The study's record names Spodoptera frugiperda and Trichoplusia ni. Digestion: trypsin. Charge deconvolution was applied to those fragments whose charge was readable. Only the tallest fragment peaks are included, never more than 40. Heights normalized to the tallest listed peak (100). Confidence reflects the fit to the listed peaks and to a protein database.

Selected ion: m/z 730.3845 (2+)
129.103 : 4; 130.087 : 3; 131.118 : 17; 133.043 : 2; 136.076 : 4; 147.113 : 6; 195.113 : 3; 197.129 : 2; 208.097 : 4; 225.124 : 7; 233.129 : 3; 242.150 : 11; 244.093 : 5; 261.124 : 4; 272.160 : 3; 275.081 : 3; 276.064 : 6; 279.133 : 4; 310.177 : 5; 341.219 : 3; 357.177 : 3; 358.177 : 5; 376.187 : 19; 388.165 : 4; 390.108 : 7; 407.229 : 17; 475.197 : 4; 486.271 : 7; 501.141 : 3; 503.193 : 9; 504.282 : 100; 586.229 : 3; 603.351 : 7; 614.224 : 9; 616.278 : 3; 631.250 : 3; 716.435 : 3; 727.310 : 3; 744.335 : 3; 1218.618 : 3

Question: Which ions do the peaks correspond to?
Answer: y4 504.282, y3 407.229, b2 242.150, int(DC[Carbamidomethyl]NI) 503.193, b5-NH3 614.224, int(DC[Carbamidomethyl]N) 390.108, b2-NH3 225.124, y5 603.351, y4-H2O 486.271, y1 147.113, int(DC[Carbamidomethyl]) 276.064, int(QD) 244.093, y2 310.177, int(PPY) 358.177, immonium Y 136.076, y1-H2O 129.103, int(C[Carbamidomethyl]NI) 388.165, int(PY) 261.124, b3 357.177, y6 716.435, int(C[Carbamidomethyl]N) 275.081, b6 744.335, y1-NH3 130.087, int(NII) 341.219, int(PY-CO) 233.129, int(PP) 195.113, b5 631.250, b6-NH3 727.310, y10 1218.618, immonium C(cam) 133.043, int(VP) 197.129

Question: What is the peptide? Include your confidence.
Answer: IQDC[Carbamidomethyl]NIIVPPYK (confident)

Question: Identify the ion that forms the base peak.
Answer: The identity of the m/z 504.282 peak is y4: the last 4 residues (PPYK), charge 1+.

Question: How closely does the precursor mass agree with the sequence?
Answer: The calculated m/z comes out at 730.3843, for an error of +0.2 ppm.

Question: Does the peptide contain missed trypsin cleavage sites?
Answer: Zero.

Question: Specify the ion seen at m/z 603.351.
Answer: It is y5 at m/z 603.351: the last 5 residues (VPPYK), charge 1+.